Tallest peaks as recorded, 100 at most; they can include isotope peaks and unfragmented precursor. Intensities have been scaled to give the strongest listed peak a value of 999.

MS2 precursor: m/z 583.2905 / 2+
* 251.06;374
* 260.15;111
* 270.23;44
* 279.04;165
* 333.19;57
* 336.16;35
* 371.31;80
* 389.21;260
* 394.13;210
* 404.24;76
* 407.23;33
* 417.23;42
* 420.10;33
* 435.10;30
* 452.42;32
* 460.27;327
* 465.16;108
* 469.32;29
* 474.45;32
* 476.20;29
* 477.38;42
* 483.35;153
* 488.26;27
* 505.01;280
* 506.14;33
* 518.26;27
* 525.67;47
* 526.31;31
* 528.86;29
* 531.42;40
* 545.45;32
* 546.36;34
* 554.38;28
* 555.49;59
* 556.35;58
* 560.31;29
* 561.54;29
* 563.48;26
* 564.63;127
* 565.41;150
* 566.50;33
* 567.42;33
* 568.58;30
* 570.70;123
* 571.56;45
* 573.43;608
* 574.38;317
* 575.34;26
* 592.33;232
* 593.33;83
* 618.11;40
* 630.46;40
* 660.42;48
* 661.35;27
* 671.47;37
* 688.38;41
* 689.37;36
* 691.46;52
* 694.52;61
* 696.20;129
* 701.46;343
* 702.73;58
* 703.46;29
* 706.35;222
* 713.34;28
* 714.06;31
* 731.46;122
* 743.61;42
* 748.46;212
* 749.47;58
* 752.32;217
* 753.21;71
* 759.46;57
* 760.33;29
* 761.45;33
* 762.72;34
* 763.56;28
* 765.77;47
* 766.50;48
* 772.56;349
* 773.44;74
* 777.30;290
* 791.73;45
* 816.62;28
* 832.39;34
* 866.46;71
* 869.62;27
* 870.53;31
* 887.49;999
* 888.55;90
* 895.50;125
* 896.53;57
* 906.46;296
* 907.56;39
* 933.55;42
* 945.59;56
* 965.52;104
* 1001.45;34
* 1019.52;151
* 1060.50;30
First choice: DYDAQIAELK
Chance of being right: 99%
Modifications: none; Explained intensity: 50%; Bonds covered: 8 of 9; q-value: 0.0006; From protein: Oligopeptide transport system ATP-binding protein (SAMN02745229_00300, A0A1M5QFY1); Neutral mass: 1164.566 Da; Order taken from the database: D1-Y2
Peak labels: 887.49 y8, 573.43 y5, 251.06 a2, 772.56 y7, 701.46 y6, 460.27 y4, 906.46 b8, 777.30 b7, 389.21 y3, 706.35 b6, 394.13 b3, 279.04 b2, 1019.52 b9, 260.15 y2, 465.16 b4, 888.55 y8 isotope, 773.44 y7 isotope, 688.38 b6-H2O, 907.56 b8 isotope, 1001.45 b9-H2O

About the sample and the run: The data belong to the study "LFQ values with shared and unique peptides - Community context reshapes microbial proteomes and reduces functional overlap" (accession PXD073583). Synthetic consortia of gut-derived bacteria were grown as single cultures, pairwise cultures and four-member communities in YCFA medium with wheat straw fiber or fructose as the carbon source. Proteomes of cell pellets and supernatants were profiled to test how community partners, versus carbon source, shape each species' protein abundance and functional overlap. Cell pellets sonicated, proteins separated by SDS-PAGE with in-gel digestion, or S-Trap plus basic pH reversed-phase fractionation for pairwise pellets; supernatants enriched with StrataClean beads then gel. C18 nanoLC, CID data-dependent MS/MS on LTQ Orbitrap, Velos Pro or Elite. Sample details: medium: YCFA medium. Digestion was done with trypsin. The technique used to fragment the peptides was CID. Expect fragment mass errors of up to 0.5 m/z.